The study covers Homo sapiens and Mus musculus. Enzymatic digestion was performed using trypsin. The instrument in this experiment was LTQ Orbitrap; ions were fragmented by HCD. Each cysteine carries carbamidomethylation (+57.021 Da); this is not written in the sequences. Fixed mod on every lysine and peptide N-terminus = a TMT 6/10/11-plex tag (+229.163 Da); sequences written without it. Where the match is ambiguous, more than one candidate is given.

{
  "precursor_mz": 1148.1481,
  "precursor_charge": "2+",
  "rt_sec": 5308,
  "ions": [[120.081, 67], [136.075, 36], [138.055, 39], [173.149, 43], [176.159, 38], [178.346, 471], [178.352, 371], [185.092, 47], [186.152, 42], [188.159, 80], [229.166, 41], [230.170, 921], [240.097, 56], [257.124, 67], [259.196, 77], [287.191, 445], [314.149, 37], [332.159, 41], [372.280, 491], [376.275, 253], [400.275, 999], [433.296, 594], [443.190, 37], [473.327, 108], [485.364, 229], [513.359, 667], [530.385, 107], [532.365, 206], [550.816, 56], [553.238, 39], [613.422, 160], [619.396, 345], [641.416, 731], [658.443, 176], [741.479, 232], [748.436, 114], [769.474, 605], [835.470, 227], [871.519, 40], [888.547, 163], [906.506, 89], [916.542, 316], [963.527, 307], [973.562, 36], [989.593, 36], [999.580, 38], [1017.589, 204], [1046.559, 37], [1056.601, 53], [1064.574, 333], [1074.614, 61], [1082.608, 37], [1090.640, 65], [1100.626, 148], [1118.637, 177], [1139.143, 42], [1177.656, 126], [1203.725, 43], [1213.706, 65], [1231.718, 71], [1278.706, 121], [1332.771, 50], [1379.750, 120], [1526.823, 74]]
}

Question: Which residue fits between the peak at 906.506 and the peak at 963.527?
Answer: The gap is 57.021, which matches glycine (G), residue mass 57.021.

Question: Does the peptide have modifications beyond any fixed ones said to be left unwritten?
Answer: None to report.

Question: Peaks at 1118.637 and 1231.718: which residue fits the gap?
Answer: It works out to 113.081, which fits leucine or isoleucine (L/I) (residue mass 113.084).

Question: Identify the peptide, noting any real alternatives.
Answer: GLIQQFTTITGASESVGK (firm, 99%)

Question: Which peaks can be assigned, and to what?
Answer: 376.28 [y1+] | 433.30 [y2+] | 532.37 [y3+] | 619.40 [y4+] | 748.44 [y5+] | 835.47 [y6+] | 906.51 [y7+] | 963.53 [y8+] | 1064.57 [y9+] | 1177.66 [y10+] | 1278.71 [y11+] | 1379.75 [y12+] | 1526.82 [y13+] | 287.19 [b1+] | 400.28 [b2+] | 513.36 [b3+] | 641.42 [b4+] | 769.47 [b5+] | 916.54 [b6+] | 1017.59 [b7+] | 1118.64 [b8+] | 1231.72 [b9+] | 1332.77 [b10+] | 1046.56 [y9-H2O+] | 999.58 [b7-H2O+] | 1100.63 [b8-H2O+] | 1213.71 [b9-H2O+] | 259.20 [a1+] | 372.28 [a2+] | 485.36 [a3+] | 613.42 [a4+] | 741.48 [a5+] | 888.55 [a6+] | 989.59 [a7+] | 1090.64 [a8+] | 1203.73 [a9+] | 1139.14 [precursor-H2O++] | 257.12 [int(QQ)] | 120.08 [F immonium] | 230.17 [tag ion]

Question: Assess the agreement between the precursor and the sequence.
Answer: Calculated m/z 1148.1517 implies an error of -3.1 ppm.

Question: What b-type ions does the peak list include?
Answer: b1, b2, b3, b4, b5, b6, b7, b8, b9 and b10.